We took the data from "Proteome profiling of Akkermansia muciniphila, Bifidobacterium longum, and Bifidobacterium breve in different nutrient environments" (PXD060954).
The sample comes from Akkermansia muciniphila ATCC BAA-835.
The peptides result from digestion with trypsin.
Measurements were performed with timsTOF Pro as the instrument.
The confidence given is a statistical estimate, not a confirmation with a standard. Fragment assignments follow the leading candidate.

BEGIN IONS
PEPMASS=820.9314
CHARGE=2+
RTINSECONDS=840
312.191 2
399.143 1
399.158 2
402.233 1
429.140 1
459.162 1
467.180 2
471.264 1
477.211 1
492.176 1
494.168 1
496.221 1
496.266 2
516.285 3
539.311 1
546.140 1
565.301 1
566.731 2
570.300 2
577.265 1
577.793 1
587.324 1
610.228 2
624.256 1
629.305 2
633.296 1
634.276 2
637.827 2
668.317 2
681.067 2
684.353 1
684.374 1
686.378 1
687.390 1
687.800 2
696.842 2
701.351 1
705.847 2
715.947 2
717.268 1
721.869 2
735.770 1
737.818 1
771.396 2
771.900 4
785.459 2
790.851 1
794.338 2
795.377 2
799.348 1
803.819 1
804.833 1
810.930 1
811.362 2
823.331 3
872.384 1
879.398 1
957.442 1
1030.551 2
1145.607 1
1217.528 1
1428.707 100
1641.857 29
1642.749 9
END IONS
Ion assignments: {"y15": 1428.707, "y16²⁺ 13C": 771.900, "y5": 516.285, "b7": 668.317, "y16²⁺": 771.396, "y15-H2O²⁺": 705.847, "y13²⁺": 637.827, "y11": 1030.551, "y8": 785.459, "y6-NH3": 570.300, "y13-NH3²⁺": 629.305, "y6": 587.324, "y12": 1145.607}
Possible sequences:
- VLPGEDGSTVVAGNAVR: 99%
Modified residues: none
Chemical formula: C69H117N21O25
Theoretical neutral mass: 1639.8529 Da
Precursor error: -2.9 ppm
Cleavages seen: 9 of 16
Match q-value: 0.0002
From protein: Prepilin-type N-terminal cleavage/methylation domain-containing protein (Amuc_0394, B2UNC1)
Species: Akkermansia muciniphila
Termini: one end was not made by the enzyme
Order not fixed by the main ion series: P3-G4, S8-T9, G13-R17